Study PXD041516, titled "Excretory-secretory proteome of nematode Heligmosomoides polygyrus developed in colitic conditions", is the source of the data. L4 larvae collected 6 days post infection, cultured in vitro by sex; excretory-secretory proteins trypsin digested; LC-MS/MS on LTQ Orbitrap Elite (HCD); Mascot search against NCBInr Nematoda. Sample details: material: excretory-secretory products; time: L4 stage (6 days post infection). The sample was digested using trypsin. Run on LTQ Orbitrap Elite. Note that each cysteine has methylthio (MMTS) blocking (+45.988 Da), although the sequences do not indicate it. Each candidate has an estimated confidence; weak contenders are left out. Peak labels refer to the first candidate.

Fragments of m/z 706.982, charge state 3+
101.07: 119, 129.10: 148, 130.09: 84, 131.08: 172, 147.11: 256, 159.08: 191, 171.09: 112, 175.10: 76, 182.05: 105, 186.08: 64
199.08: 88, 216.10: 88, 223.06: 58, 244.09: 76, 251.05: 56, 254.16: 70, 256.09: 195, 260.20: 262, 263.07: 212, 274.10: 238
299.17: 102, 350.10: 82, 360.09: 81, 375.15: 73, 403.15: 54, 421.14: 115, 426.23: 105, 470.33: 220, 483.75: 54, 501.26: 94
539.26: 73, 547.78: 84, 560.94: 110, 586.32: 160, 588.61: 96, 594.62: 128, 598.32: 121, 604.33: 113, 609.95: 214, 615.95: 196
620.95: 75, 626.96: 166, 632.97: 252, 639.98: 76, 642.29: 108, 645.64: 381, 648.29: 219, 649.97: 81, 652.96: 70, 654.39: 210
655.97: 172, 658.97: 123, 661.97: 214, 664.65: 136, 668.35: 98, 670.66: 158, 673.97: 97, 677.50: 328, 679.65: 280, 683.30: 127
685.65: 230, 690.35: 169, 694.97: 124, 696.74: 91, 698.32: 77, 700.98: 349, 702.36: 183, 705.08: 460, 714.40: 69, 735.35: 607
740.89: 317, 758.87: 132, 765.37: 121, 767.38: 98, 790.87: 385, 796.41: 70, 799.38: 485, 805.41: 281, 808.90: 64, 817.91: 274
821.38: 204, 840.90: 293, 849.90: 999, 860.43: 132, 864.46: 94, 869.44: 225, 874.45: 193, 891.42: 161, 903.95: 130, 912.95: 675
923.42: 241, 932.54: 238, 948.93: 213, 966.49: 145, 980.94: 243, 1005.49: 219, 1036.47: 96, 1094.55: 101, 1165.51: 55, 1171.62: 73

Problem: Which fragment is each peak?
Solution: y(1) +K (147.11), y(2) +L (260.20), y(4) +PI (470.33), y(6) +DE (714.40), y(7)^2+ +H (426.23), y(8) +D (966.49), y(8)^2+ (483.75), y(9) +Q (1094.55), y(9)^2+ (547.78), y(12)^2+ +DM[Oxidation]I (735.35), y(13)^2+ +Q (799.38), y(14)^2+ +T (849.90), y(15)^2+ +M[Oxidation] (923.42), y(15)^3+ (615.95), y(16)^2+ +D (980.94), y(17)^3+ +S (683.30), b(2) +AS (159.08), b(3) +D (274.10), b(4) +M[Oxidation] (421.14), y(1)-NH3 (130.09), y(9)-NH3^2+ (539.26), y(13)-CH4SO^2+ (767.38), y(13)-NH3^2+ (790.87), y(14)-CH4SO^2+ (817.91), y(14)-H2O^2+ (840.90), y(15)-CH4SO^2+ (891.42), y(16)-CH4SO^2+ (948.93), b(3)-H2O (256.09), a(2) (131.08), precursor-CH4SO^3+ (685.65), precursor-H2O^3+ (700.98), internal SDM[Oxidation] (350.10), Q immonium (101.07)

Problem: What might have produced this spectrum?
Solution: {"ASDM[Oxidation]TQDM[Oxidation]IQDHDEPILK": "99%"}